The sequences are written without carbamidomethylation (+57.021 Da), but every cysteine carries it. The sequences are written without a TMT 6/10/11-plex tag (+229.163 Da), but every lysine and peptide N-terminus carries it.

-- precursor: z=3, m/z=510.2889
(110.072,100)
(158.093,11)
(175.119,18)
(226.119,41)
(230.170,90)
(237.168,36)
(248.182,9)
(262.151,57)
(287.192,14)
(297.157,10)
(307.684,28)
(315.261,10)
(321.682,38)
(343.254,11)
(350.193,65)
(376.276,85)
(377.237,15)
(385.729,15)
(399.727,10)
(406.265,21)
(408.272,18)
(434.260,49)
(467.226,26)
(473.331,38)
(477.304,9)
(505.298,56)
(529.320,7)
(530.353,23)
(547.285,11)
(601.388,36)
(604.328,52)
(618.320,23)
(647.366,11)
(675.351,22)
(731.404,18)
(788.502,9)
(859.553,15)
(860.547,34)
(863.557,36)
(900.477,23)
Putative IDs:
1. FQHGVIAAVDSR	almost certain, 99%
PTMs: only the fixed ones
Monoisotopic mass: 1527.8361 Da
Mass error: +5.8 ppm
From protein: Proteasome subunit beta type-8 (PSMB8, P28062)
Species: Homo sapiens
Observed mass: 1527.845 Da
Order not shown by the fragments: A8-D10
Annotated peaks: 110.072 = Imm-H; 158.093 = y1-NH3; 175.119 = y1; 230.170 = cleaved tag; 262.151 = y2; 321.682 = b3++; 350.193 = b4++; 377.237 = b1; 399.727 = b5++; 477.304 = a2; 505.298 = b2; 547.285 = y5; 618.320 = y6; 731.404 = y7

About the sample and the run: Sample species: Homo sapiens. Recorded for this sample: run type: fraction series; material: synovial tissue; mixed groups: rheumatoid arthritis pools and osteoarthritis pools; extract: high pH reversed-phase peptide fraction. Digestion was done with trypsin. Run on Q Exactive, fragmented with HCD.